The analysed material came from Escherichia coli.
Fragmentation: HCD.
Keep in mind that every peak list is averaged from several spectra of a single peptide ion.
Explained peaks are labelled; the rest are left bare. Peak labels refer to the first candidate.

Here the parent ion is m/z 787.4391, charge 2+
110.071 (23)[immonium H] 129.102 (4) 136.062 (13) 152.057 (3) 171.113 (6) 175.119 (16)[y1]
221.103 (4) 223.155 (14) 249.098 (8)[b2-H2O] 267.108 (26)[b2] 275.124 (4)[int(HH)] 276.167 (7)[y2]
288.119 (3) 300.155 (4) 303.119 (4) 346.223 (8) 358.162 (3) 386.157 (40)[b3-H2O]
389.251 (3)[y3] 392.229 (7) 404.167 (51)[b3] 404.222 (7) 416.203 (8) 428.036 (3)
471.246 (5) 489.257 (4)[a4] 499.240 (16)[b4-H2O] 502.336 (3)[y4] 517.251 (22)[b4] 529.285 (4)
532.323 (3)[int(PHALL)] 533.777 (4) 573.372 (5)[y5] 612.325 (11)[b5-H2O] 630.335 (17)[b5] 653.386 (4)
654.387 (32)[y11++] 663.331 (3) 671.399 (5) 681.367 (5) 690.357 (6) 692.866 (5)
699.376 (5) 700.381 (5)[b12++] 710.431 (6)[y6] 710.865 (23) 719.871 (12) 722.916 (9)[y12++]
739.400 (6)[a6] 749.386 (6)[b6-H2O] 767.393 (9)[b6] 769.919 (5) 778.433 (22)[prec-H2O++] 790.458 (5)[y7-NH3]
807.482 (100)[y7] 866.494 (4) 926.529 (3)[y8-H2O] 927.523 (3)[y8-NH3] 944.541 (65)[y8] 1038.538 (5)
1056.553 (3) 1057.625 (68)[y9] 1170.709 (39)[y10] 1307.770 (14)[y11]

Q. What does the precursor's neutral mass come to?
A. Neutral mass: 1572.864 Da; formula: (m/z − 1.00728) × 2.

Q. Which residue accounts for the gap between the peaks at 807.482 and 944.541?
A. The gap comes to 137.059. The residue that fits is histidine (H), residue mass 137.059.

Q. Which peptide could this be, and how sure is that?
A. EHHILHPHALLTR (0.99)

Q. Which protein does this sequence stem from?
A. Homoserine O-succinyltransferase (metAS, P07623), residues 169 to 181.

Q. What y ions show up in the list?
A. y1, y2, y3, y4, y5, y6, y7, y8, y9, y10, y11 and y12.